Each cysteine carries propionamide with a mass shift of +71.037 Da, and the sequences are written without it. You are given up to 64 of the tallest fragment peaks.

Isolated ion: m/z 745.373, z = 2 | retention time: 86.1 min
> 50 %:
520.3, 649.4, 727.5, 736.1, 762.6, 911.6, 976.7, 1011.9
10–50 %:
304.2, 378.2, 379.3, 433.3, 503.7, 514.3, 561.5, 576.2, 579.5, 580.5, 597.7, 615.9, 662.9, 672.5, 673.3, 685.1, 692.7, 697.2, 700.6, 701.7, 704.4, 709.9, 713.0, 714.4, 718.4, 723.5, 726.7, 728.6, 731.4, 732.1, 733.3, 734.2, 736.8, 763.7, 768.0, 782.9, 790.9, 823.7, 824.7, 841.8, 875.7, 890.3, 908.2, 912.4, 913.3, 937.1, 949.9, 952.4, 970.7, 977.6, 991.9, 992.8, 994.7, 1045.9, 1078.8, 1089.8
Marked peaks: 649.4 -> y5 | 520.3 -> y4 | 762.6 -> y6 | 976.7 -> y8 | 841.8 -> b8 | 970.7 -> b9 | 1089.8 -> y9 | 433.3 -> y3 | 823.7 -> b8-H2O | 514.3 -> b5 | 700.6 -> a7 | 977.6 -> y8+i | 875.7 -> y7 | 304.2 -> y2
Rank 1: EGDVLTLLESERE
Match probability: 99%
Alternatives: nothing close
Modifications: none | Molecular formula: C62H104N16O26 | Calculated monoisotopic mass: 1488.7308 Da | Cleavages seen: 8 of 12 | Protein's organism: Homo sapiens | Residues whose order the peaks leave open: E1-V4, R12-E13

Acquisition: The sample under study is from Homo sapiens. Recorded for this sample: material: neurons. Protein cleavage by trypsin. How were the spectra acquired? On LTQ Orbitrap Velos, using CID. Fragment tolerance: 0.5 m/z.